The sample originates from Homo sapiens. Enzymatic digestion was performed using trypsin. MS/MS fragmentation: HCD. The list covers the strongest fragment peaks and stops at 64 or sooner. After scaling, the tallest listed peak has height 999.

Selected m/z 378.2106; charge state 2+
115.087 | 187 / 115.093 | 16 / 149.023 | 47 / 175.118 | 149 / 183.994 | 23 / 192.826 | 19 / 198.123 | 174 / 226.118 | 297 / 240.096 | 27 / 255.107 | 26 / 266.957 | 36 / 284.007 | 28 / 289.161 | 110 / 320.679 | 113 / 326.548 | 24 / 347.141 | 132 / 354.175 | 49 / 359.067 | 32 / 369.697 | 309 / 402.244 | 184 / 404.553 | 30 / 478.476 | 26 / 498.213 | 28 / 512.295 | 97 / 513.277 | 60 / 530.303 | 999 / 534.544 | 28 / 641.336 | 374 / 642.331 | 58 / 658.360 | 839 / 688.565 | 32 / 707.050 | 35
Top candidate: PQQLNR, probability 99%
Intensity explained: 79%; Protein match: Brain-specific serine protease 4 (PRSS22, Q9GZN4); Organism: Homo sapiens; Residues whose order the peaks leave open: none
Assignments:
115.087 | 187 = n/a / 115.093 | 16 = n/a / 149.023 | 47 = n/a / 175.118 | 149 = y1 / 183.994 | 23 = n/a / 192.826 | 19 = n/a / 198.123 | 174 = a2 / 226.118 | 297 = b2 / 240.096 | 27 = n/a / 255.107 | 26 = n/a / 266.957 | 36 = n/a / 284.007 | 28 = n/a / 289.161 | 110 = y2 / 320.679 | 113 = n/a / 326.548 | 24 = n/a / 347.141 | 132 = n/a / 354.175 | 49 = b3 / 359.067 | 32 = n/a / 369.697 | 309 = precursor-NH3++ / 402.244 | 184 = y3 / 404.553 | 30 = n/a / 478.476 | 26 = n/a / 498.213 | 28 = n/a / 512.295 | 97 = y4-H2O / 513.277 | 60 = y4-NH3 / 530.303 | 999 = y4 / 534.544 | 28 = n/a / 641.336 | 374 = y5-NH3 / 642.331 | 58 = n/a / 658.360 | 839 = y5 / 688.565 | 32 = n/a / 707.050 | 35 = n/a